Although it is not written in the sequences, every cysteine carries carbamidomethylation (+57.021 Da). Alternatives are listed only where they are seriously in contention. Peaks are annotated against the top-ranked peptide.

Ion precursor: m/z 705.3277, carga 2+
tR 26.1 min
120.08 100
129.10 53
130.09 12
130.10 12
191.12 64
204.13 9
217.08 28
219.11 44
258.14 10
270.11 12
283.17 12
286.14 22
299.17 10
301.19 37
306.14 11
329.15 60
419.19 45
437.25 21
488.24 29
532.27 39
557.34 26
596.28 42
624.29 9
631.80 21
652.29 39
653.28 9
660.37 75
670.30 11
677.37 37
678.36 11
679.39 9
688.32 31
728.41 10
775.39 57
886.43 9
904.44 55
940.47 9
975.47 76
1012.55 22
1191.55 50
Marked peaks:
419.19	y3 +RED
532.27	y4 +I
660.37	y5 +K
775.39	y6 +D
904.44	y7 +E
975.47	y8 +A
488.24	y8++
1191.55	y10 +SE
596.28	y10++
631.80	y11++ +A
219.11	b2 +FA
306.14	b3 +S
886.43	y7-H2O
191.12	a2
217.08	SE internal
120.08	imm F
Best candidate: FASEAEDKIRED
Certainty: almost certain
Also possible: none close
Chemical formula: C59H92N16O24
Precursor mass error: -4.4 ppm
Share of listed intensity explained: 60%
Bond coverage: 9 of 11
Species: Homo sapiens

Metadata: organism=Homo sapiens. The fragments were produced by HCD.